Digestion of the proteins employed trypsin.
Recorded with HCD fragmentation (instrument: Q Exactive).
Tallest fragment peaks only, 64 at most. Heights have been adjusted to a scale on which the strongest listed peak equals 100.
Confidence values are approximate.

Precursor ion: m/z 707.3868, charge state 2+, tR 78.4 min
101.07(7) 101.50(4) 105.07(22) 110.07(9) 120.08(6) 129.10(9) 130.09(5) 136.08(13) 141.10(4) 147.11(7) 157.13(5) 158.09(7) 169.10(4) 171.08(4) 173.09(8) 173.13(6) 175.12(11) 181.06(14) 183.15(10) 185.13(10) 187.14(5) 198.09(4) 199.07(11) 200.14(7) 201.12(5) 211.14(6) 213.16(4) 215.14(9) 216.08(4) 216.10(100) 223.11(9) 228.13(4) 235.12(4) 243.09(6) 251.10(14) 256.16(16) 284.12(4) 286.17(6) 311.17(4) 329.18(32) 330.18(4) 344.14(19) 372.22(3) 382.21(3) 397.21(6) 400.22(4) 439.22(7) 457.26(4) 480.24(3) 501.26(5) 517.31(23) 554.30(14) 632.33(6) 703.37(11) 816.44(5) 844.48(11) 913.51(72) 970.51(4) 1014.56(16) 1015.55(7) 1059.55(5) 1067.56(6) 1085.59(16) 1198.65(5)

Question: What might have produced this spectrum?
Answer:
- SQLATPIADAVTAR 99%

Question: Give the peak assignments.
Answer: {"imm(Q)": 101.07, "int LA-CO": 157.13, "y1-NH3": 158.09, "int AT": 173.09, "int VT-CO": 173.13, "y1": 175.12, "int PI-CO": 183.15, "int LA": 185.13, "b2-H2O": 198.09, "b2-NH3": 199.07, "int VT": 201.12, "int PI": 211.14, "b2": 216.10, "int LAT": 286.17, "b3-H2O": 311.17, "b3": 329.18, "y3-NH3": 330.18, "a4": 372.22, "b4-H2O": 382.21, "int PIAD": 397.21, "b4": 400.22, "y9^2": 457.26, "b5": 501.26, "y5": 517.31, "y6": 632.33, "y7": 703.37, "y8": 816.44, "y9": 913.51, "y10": 1014.56, "b11": 1067.56, "y11": 1085.59, "y12": 1198.65}

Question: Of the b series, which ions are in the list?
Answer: b2, b3, b4, b5 and b11.

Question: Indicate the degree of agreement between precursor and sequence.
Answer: That is an error of -2.3 ppm, since the calculated m/z is 707.3884.